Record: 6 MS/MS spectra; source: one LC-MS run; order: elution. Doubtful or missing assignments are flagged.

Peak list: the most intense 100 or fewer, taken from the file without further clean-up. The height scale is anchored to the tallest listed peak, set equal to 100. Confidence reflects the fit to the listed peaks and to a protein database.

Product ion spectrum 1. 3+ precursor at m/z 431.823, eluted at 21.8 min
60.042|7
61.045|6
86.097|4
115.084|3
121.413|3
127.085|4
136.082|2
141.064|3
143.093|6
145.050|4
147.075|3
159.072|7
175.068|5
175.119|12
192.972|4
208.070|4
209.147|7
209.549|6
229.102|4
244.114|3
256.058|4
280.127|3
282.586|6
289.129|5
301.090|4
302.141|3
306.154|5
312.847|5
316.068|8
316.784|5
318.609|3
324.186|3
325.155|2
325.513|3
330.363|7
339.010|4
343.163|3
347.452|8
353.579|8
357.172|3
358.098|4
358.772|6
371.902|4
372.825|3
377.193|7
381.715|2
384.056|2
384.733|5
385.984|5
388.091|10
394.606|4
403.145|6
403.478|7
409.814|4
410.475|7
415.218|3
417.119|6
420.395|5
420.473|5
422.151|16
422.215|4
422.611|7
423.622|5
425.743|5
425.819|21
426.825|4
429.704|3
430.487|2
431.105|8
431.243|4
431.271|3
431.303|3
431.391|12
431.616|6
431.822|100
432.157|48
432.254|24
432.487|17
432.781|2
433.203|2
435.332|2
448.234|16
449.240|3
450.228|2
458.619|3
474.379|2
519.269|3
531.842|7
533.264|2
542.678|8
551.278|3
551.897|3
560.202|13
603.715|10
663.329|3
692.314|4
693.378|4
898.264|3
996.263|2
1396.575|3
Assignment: SSGDMDGSAAAMR with a calcium ion in place of two protons (+37.947 Da) (unlocalised)
Confidence: 90%
Observed mass: 1292.447 Da
Identified fragments:
| m/z | ion |
|---|---|
| 147.075 | a2 |
| 175.068 | b2 |
| 175.119 | y1 |
| 289.129 | y2-NH3 |
| 306.154 | y2 |
| 377.193 | y3 |
| 425.819 | prec-H2O+++ |
| 431.822 | prec+++ |
| 432.157 | prec+++ M+1 |
| 448.234 | y4 |
| 449.240 | y4 M+1 |
| 519.269 | y5 |
| 560.202 | y11++ |
| 603.715 | y12++ |
| 663.329 | y7 |

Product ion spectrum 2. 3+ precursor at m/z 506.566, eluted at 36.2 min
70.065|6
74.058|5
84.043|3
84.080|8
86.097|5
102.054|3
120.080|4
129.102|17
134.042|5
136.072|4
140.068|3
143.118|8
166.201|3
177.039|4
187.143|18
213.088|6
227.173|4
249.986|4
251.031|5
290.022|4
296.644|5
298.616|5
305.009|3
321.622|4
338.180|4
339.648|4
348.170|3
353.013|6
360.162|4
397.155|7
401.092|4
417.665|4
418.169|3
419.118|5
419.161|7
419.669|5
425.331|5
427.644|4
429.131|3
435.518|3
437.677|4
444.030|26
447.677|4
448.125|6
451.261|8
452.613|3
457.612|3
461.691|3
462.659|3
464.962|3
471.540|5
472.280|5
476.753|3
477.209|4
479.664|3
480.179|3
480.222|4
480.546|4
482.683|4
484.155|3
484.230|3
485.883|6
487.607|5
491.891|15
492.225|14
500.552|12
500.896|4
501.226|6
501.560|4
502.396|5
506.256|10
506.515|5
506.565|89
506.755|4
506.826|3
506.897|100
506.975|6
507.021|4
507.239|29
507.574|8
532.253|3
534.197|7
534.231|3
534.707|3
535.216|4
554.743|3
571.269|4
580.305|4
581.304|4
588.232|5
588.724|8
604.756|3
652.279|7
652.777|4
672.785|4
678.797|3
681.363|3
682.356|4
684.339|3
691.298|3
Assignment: TLKPDEDTEIYR, carrying a calcium ion in place of two protons (+37.947 Da) at an undetermined site
Confidence: 75%
Observed mass: 1516.676 Da
Identified fragments:
| m/z | ion |
|---|---|
| 70.065 | imm. P |
| 84.043 | imm. E-H2O |
| 84.080 | imm. K-NH3 |
| 86.097 | imm. L/I |
| 102.054 | imm. E |
| 136.072 | imm. Y |
| 187.143 | a2 |
| 338.180 | y2 |
| 417.665 | y6++ |
| 418.169 | y6++ M+1 |
| 419.161 | b7++ |
| 451.261 | y3 |
| 500.552 | prec-H2O+++ |
| 500.896 | prec-NH3+++ |
| 501.226 | prec-NH3+++ M+1 |
| 501.560 | prec-NH3+++ M+2 |
| 506.565 | prec+++ |
| 506.897 | prec+++ M+1 |
| 580.305 | y4 |
| 588.232 | y9++ |
| 652.279 | y10++ |
| 652.777 | y10++ M+1 |
| 681.363 | y5 |
| 684.339 | b6 |

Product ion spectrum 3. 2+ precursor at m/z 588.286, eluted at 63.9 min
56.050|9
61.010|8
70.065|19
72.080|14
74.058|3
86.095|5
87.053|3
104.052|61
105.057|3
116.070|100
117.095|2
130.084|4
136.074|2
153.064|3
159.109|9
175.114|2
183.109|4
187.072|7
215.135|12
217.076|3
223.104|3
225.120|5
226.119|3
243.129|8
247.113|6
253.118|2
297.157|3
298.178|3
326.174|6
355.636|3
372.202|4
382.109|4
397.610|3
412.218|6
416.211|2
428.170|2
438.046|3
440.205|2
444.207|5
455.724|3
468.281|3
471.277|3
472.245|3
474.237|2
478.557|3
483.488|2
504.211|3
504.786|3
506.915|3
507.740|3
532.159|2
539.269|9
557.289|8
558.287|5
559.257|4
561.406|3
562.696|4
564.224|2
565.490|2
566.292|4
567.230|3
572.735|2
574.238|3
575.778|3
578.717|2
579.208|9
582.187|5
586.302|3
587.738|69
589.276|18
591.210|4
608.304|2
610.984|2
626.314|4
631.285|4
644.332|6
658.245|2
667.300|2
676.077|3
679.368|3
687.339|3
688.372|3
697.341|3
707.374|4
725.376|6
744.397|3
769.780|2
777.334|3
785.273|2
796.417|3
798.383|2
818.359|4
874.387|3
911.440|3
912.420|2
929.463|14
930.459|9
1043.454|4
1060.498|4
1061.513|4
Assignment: EITGGVSVADMP
Confidence: 60%
Observed mass: 1174.557 Da
Identified fragments:
| m/z | ion |
|---|---|
| 70.065 | imm. P |
| 72.080 | imm. V |
| 86.095 | imm. L/I |
| 104.052 | imm. M |
| 105.057 | imm. M M+1 |
| 116.070 | y1 |
| 187.072 | int AD |
| 215.135 | a2 |
| 225.120 | b2-H2O |
| 243.129 | b2 |
| 247.113 | y2 |
| 326.174 | b3-H2O |
| 557.289 | b6 |
| 558.287 | b6 M+1 |
| 626.314 | b7-H2O |
| 644.332 | b7 |
| 725.376 | b8-H2O |
| 796.417 | b9-H2O |
| 911.440 | b10-H2O |
| 929.463 | b10 |
| 930.459 | b10 M+1 |
| 1060.498 | b11 |

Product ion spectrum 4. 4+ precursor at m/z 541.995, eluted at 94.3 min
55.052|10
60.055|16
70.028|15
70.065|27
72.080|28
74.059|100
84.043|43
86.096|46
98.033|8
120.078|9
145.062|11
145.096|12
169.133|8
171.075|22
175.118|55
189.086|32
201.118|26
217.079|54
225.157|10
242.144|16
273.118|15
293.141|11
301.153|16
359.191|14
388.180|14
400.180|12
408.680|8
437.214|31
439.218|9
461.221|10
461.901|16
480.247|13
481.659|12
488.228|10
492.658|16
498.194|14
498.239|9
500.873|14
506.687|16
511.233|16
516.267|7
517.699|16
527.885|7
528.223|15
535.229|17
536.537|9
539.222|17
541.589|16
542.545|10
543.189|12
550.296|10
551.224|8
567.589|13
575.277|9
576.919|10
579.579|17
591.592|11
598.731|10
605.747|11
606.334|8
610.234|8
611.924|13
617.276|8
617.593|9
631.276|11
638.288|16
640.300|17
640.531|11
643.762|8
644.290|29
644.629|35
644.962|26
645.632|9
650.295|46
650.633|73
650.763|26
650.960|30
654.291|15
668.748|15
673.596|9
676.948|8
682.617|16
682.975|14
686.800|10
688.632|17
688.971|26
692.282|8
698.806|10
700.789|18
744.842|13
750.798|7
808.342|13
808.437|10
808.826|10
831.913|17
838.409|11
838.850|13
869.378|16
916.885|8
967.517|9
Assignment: TDVLDRIDQDYQDIFDR with a potassium ion in place of a proton (+37.956 Da); the site is not settled
Confidence: 90%
Observed mass: 2163.951 Da
Identified fragments:
| m/z | ion |
|---|---|
| 72.080 | imm. V |
| 74.059 | a1 |
| 84.043 | imm. Q-NH3 |
| 86.096 | imm. L/I |
| 120.078 | imm. F |
| 175.118 | y1 |
| 189.086 | a2 |
| 217.079 | b2 |
| 273.118 | y2-NH3 |
| 437.214 | y3 |
| 550.296 | y4 |
| 579.579 | y13+++ |
| 610.234 | y9-H2O++ |
| 617.276 | y14+++ |
| 650.295 | y15+++ |
| 650.633 | y15+++ M+1 |
| 686.800 | b11++ |
| 688.632 | y16+++ |
| 688.971 | y16+++ M+1 |
| 808.342 | b13++ |
| 916.885 | y14-NH3++ |

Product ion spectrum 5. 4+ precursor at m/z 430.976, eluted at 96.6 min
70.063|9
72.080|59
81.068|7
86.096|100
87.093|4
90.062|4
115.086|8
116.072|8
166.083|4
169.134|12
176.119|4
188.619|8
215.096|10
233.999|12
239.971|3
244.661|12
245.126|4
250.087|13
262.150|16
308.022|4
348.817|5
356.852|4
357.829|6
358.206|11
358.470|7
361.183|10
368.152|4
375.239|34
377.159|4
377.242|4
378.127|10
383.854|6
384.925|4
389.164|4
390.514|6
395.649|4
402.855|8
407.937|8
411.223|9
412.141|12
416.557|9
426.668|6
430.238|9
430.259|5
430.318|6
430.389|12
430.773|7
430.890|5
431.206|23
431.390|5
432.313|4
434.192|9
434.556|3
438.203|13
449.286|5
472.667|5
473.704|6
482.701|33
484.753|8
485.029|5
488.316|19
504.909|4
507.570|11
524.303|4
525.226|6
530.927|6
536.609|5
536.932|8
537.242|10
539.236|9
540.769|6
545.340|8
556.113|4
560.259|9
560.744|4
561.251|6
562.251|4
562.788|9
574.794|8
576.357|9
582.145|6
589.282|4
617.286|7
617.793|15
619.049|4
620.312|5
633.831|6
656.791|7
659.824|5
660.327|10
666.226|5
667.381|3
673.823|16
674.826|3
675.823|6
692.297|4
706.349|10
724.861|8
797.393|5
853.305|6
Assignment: LPVVDETGDLVGLISR plus a potassium ion in place of a proton (+37.956 Da), site not determined
Confidence: 40%
Observed mass: 1719.875 Da
Identified fragments:
| m/z | ion |
|---|---|
| 70.063 | imm. P |
| 72.080 | imm. V |
| 86.096 | imm. L/I |
| 244.661 | y4++ |
| 245.126 | y2-NH3 |
| 262.150 | y2 |
| 358.206 | y3-NH3 |
| 375.239 | y3 |
| 411.223 | int PVVD |
| 488.316 | y4 |
| 524.303 | b5 |
| 545.340 | y5 |
| 706.349 | y13++ |

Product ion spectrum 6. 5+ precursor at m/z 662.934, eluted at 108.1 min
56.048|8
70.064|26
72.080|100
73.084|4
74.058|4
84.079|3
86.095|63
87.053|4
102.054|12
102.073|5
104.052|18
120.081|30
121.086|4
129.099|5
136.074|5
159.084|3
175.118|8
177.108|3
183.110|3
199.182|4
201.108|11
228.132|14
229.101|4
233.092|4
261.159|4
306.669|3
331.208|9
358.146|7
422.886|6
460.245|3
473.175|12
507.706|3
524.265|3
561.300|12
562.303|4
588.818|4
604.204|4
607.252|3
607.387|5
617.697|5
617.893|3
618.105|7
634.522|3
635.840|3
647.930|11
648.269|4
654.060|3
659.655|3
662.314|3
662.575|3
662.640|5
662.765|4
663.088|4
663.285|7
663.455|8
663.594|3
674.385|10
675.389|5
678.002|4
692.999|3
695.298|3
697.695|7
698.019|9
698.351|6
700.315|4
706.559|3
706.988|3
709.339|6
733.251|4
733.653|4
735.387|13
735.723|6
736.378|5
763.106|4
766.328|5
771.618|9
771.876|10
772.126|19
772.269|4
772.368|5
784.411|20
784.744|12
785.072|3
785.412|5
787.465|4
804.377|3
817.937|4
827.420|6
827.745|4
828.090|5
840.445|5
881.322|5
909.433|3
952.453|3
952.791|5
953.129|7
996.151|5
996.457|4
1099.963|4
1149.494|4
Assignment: AGVPMEDM(+15.99)EFIQFHPTTLPSTGVLITEGVR with a sodium ion in place of a proton (+21.982 Da); the site is not settled
Confidence: 35%
Observed mass: 3309.634 Da
Identified fragments:
| m/z | ion |
|---|---|
| 70.064 | imm. P |
| 72.080 | imm. V |
| 73.084 | imm. V M+1 |
| 86.095 | imm. L/I |
| 102.054 | imm. E |
| 104.052 | imm. M |
| 120.081 | imm. F |
| 175.118 | y1 |
| 228.132 | b3 |
| 229.101 | int PM |
| 261.159 | int FI |
| 331.208 | y3 |
| 460.245 | y4 |
| 561.300 | y5 |
| 562.303 | y5 M+1 |
| 607.252 | b6 |
| 674.385 | y6 |
| 675.389 | y6 M+1 |
| 787.465 | y7 |
| 952.453 | y25+++ |
| 952.791 | y25+++ M+1 |
| 953.129 | y25+++ M+2 |
| 996.151 | y26+++ |

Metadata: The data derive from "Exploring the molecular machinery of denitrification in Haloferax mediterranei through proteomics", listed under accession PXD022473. In terms of species, the sample is from Haloferax mediterranei ATCC 33500. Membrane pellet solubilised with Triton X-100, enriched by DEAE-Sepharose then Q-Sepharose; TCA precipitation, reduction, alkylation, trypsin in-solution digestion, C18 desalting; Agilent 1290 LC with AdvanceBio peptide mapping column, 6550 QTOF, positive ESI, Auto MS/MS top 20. Sample details: strain: R-4 (ATCC 33500); material: membrane fraction (detergent micelles); genotype: wild type; treatment: anaerobic with 50 mM nitrate (denitrifying); time: 6 days anaerobic incubation; medium: 20% salt water with 0.5% yeast extract; extract: Triton X-100 solubilised membrane proteins; method: reversed-phase peptide LC, positive ESI QTOF, Auto MS/MS. The proteins underwent trypsin digestion. Dissociation method: CID.